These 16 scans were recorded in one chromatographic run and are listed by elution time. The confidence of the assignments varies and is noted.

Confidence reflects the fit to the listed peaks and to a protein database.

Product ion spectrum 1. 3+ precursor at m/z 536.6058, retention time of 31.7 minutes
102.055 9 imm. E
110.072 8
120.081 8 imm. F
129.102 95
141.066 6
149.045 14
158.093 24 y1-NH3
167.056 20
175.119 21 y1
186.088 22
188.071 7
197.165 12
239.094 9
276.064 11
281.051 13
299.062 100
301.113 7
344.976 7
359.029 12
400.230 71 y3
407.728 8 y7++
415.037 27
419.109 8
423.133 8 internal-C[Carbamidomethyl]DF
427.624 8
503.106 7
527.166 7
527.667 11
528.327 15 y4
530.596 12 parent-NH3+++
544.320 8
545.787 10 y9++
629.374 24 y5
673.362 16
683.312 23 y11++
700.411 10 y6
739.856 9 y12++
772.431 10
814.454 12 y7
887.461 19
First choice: KIC[Carbamidomethyl]DFENATKPQR picked at isotope +1 (very high)
PTMs: carbamidomethylation on C3
Calculated monoisotopic mass: 1605.7933 Da
Intensity explained: 36%

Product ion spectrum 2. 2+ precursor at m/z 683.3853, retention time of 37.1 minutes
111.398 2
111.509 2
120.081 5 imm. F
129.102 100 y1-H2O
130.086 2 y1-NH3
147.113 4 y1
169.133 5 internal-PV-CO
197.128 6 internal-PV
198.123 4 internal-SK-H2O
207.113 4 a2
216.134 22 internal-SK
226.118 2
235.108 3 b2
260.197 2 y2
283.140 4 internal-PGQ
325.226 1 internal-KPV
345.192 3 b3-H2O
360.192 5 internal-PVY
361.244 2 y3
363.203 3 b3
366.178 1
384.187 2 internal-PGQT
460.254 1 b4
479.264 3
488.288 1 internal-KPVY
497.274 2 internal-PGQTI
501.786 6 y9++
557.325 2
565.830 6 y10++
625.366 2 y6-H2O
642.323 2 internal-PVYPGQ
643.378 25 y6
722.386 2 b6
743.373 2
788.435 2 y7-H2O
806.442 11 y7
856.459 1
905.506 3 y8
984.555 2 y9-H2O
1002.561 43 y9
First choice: FSKPVYPGQTIK picked at isotope +1 (very high)
PTMs: none
Calculated monoisotopic mass: 1363.7500 Da
Intensity explained: 95%

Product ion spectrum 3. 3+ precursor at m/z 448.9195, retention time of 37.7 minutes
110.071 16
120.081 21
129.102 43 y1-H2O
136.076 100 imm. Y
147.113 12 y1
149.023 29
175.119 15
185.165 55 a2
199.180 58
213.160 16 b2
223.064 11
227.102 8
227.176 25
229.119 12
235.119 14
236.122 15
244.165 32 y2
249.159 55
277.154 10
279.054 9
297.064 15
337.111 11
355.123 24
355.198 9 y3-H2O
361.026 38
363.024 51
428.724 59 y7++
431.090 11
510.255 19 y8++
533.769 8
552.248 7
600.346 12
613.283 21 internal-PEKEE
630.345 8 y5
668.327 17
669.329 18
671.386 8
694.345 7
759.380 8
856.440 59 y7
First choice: VLLYPEKEEPK (very high)
PTMs: none
Calculated monoisotopic mass: 1343.7337 Da
Precursor error: +2.2 ppm
Intensity explained: 45%

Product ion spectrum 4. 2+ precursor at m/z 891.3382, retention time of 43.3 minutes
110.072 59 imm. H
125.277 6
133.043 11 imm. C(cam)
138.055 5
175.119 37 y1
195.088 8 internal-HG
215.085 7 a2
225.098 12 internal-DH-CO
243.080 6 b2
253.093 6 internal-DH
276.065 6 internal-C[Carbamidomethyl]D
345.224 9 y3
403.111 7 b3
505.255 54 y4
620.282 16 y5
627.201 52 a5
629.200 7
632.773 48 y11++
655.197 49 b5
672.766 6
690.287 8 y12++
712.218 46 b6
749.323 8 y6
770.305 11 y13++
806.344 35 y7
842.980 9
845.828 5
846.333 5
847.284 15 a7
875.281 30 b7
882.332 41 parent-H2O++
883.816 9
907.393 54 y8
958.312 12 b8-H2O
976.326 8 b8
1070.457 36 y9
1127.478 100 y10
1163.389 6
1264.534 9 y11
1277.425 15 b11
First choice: C[Pyro-carbamidomethyl]VC[Carbamidomethyl]DHGYTGEDC[Carbamidomethyl]AVR (moderate)

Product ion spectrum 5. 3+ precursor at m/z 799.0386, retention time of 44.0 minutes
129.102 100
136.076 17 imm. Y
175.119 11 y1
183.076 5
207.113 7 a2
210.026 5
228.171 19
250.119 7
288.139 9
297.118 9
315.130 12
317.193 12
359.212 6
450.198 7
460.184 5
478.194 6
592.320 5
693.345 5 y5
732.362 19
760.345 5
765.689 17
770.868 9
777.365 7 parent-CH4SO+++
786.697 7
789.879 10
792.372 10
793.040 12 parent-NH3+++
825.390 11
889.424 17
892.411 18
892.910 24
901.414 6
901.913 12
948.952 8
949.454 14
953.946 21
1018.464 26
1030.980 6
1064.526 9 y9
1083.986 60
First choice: AYSDM[Oxidation]REANYIGADKYFHAR picked at isotope +1 (low)

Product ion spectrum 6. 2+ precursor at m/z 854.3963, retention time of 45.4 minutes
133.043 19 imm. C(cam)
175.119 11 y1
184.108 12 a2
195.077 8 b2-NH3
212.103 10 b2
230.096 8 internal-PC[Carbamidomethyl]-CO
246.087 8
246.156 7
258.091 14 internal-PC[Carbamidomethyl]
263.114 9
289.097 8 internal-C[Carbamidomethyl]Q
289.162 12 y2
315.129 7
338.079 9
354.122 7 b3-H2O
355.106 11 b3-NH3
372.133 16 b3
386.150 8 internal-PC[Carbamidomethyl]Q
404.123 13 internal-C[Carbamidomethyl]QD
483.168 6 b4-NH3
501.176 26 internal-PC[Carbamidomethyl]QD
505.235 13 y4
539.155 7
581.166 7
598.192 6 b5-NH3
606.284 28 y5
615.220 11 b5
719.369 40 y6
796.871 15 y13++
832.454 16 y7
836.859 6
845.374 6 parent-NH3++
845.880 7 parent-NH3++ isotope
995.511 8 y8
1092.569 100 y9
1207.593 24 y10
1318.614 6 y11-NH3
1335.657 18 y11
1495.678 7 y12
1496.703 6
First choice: NPC[Carbamidomethyl]QDPYILTSENR picked at isotope +1 (very high)
PTMs: carbamidomethylation on C3
Calculated monoisotopic mass: 1705.7730 Da
Intensity explained: 88%

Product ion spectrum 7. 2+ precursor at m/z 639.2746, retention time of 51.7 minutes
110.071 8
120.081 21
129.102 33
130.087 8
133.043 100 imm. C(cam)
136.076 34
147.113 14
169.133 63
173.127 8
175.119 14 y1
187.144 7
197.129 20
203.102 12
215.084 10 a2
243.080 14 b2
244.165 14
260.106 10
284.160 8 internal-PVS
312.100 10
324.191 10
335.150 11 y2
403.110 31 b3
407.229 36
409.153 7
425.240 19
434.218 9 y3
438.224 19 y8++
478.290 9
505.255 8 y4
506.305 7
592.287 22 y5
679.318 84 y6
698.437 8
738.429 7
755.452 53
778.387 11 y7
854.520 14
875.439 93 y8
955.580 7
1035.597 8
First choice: C[Pyro-carbamidomethyl]VC[Carbamidomethyl]PVSSAVC[Carbamidomethyl]R (moderate)

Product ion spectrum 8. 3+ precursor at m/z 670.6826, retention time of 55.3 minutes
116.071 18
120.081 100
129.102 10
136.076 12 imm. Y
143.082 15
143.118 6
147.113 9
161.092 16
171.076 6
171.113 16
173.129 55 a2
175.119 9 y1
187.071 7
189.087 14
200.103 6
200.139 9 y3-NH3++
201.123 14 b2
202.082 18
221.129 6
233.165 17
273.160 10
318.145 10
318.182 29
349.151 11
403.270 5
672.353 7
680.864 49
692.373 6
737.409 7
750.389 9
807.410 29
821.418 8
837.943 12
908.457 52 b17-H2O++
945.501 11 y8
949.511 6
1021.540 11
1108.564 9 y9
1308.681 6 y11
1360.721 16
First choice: SLGEAQ[Deamidated]LSLYGDVEELKR picked at isotope +2 (low)

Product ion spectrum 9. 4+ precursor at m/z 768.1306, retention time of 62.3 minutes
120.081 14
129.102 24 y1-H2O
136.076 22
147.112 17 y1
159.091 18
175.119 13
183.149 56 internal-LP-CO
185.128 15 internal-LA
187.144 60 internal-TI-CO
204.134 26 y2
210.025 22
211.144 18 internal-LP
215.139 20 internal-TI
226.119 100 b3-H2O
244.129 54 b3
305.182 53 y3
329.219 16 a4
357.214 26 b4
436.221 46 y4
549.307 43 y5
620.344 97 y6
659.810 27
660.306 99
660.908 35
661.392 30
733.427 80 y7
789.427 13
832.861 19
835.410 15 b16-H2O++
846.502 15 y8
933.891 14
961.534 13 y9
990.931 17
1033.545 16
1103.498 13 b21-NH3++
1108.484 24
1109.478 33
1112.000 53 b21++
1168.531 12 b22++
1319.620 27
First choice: GSVLPNSDKKADC[Carbamidomethyl]TITM[Oxidation]ADSDLLALMTGK picked at isotope +1 (moderate); GSVLP[Oxidation]NSDKKADC[Carbamidomethyl]TITMADSDLLALMTGK picked at isotope +1 (very low)

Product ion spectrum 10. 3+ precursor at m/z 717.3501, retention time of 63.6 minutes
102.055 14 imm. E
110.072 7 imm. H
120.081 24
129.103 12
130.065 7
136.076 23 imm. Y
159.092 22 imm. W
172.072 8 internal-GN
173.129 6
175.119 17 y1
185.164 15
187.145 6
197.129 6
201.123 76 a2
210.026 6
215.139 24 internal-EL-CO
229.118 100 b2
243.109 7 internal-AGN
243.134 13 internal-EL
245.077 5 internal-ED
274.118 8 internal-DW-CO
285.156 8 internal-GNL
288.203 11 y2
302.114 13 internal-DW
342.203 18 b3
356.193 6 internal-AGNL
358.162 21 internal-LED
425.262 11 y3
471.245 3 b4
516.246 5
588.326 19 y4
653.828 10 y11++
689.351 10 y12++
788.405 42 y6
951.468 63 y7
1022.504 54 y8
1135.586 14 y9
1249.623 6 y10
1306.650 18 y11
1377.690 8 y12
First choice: VELEDWAGNLAYAEYHLR picked at isotope +1 (very high)
PTMs: none
Calculated monoisotopic mass: 2148.0276 Da
Intensity explained: 88%

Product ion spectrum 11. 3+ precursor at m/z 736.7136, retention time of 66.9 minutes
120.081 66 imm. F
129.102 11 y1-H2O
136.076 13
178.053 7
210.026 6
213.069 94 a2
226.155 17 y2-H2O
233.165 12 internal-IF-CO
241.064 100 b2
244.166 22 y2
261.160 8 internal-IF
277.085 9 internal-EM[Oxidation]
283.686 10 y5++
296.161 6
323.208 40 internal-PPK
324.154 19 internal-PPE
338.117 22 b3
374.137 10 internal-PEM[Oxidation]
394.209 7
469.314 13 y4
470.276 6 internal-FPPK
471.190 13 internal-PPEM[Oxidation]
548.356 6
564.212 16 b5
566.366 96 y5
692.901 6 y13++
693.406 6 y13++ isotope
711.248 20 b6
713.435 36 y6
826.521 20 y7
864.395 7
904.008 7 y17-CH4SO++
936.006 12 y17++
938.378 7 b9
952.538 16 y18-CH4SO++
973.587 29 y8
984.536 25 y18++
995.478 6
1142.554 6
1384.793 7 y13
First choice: C[Pyro-carbamidomethyl]PPPEM[Oxidation]LGGPSIFIFPPKPK (moderate)

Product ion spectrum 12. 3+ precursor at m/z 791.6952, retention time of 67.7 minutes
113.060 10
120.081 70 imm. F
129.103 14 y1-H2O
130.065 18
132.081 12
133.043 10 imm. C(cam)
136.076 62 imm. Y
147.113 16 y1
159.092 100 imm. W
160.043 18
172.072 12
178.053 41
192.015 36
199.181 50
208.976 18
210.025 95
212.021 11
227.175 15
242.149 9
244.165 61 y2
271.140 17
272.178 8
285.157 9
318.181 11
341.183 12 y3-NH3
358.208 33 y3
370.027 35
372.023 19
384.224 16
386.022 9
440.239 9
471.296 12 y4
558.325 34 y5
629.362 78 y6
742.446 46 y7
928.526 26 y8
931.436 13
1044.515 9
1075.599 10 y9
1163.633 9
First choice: GTC[Carbamidomethyl]NYYSNSYSFWLASLNPK picked at isotope +1 (high)
PTMs: carbamidomethylation on C3
Calculated monoisotopic mass: 2371.0579 Da
Intensity explained: 54%

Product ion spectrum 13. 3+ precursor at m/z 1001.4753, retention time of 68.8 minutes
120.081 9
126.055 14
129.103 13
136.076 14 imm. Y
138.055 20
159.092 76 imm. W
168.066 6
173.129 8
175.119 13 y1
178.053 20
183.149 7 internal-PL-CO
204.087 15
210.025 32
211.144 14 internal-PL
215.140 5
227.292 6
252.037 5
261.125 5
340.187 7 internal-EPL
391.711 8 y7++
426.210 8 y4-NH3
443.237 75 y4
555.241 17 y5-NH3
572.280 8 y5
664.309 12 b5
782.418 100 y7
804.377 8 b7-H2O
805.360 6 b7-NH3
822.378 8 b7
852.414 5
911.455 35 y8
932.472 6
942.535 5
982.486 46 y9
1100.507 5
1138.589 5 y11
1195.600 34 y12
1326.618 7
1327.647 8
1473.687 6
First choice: LMQQYGTPDN[Deamidated]IDIWMGGVAEPLEPNGR (low); LMQQYGTPDNIDIWMGGVAEPLEPNGR picked at isotope +1 (low)

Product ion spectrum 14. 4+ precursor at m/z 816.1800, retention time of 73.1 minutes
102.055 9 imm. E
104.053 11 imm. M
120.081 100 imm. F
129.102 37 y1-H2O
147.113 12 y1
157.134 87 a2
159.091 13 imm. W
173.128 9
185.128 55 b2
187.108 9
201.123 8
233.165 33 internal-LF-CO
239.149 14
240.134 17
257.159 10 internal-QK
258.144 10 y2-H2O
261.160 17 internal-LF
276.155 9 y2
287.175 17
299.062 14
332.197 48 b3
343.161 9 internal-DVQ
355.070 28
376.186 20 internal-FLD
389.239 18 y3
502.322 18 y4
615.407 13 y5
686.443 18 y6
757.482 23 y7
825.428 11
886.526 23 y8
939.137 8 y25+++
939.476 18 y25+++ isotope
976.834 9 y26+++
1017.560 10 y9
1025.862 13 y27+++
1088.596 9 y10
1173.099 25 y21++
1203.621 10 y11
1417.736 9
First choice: ALFLDVQKPSQDEWGKTLDAMEAALLLEK picked at isotope +2 (very high)
PTMs: none
Calculated monoisotopic mass: 3258.6846 Da
Intensity explained: 84%

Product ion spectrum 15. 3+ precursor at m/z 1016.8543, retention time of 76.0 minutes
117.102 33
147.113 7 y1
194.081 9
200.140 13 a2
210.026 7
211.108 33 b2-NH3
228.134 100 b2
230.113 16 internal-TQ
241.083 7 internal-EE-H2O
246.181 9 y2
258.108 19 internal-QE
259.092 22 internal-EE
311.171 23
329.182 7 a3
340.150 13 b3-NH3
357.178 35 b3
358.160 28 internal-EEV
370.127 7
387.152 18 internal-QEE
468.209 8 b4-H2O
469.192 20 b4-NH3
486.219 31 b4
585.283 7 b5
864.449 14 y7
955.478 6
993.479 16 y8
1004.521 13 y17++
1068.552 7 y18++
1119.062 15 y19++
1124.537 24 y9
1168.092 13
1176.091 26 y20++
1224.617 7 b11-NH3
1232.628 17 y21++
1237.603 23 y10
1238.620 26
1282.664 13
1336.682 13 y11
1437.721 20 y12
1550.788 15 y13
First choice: VQEEVLNTQVTQELTVLMEETMKEVK (very high)
PTMs: none
Calculated monoisotopic mass: 3047.5407 Da
Precursor error: +0.1 ppm
Intensity explained: 81%

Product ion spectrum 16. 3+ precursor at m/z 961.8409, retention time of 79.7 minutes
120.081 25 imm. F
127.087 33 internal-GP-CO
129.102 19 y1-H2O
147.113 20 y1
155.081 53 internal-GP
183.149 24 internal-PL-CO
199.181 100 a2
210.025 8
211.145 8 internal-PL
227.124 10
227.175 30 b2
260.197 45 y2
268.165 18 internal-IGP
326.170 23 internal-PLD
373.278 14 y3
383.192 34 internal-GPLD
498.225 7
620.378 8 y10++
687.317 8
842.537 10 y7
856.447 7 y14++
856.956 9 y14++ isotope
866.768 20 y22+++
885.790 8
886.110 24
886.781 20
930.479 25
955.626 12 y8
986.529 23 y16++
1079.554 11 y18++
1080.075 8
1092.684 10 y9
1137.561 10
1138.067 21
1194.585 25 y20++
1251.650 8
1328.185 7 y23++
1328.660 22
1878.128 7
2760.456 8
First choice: IIGPLDDGELFNQDDFHLLENIILK picked at isotope +2 (very high)
PTMs: none
Calculated monoisotopic mass: 2880.4909 Da
Intensity explained: 75%

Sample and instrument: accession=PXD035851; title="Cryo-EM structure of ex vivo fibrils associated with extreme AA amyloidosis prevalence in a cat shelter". Source species: Felis catus. AA amyloid fibrils were extracted post-mortem from the kidney of a domestic short hair cat that died of renal failure in a shelter with high AA amyloidosis prevalence. The fibril extract was analysed by cryo-EM for structure and by LC-MS/MS to identify the fibril protein (serum amyloid A). There is a single proteomics run and no comparison groups. Experimental condition: strain: domestic short hair; material: kidney; health: AA amyloidosis with renal failure; setting: animal shelter. Protease for the digest: trypsin. Acquired on Q Exactive with HCD.